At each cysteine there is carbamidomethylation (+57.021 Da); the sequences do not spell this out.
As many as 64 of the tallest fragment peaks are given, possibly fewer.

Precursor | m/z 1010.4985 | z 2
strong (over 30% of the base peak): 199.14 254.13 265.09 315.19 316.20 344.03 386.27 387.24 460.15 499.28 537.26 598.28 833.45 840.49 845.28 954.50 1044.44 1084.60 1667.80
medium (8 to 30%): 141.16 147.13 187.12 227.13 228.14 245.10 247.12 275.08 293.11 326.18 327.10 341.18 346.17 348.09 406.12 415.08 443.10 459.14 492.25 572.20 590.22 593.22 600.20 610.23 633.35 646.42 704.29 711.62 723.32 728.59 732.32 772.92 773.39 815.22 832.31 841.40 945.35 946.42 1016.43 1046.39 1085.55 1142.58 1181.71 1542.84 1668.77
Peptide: EYANPNCSMLELVLAPAK [confident, 99%]
PTMs: only the fixed ones | Theoretical neutral mass: 2018.9805 Da | Intensity explained: 36% | Protein match: Phytoene dehydrogenase (Tery_4011, Q10XJ3) | Residues: 340-357 | Protein's organism: Trichodesmium erythraeum | Order not fixed by the main ion series: E1-Y2, A3-N4, N6-S8, M9-L10, P16-A17
Peak identities: 147.13 is y1; 265.09 is a2; 275.08 is b2-18; 293.11 is b2; 315.19 is y3; 346.17 is b3-18; 386.27 is y4; 460.15 is b4-18; 499.28 is y5; 598.28 is y6; 711.62 is y7; 723.32 is y13^2+; 832.31 is b7-17; 840.49 is y8; 841.40 is y8 isotope; 1084.60 is y10; 1085.55 is y10 isotope; 1542.84 is y14

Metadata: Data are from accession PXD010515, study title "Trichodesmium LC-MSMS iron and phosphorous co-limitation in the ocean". The sample originates from Trichodesmium erythraeum IMS101. The sample: strain: IMS101. Proteins were proteolysed with trypsin. Source instrument: Orbitrap Fusion. The fragment scans are low resolution (about ±0.5 m/z).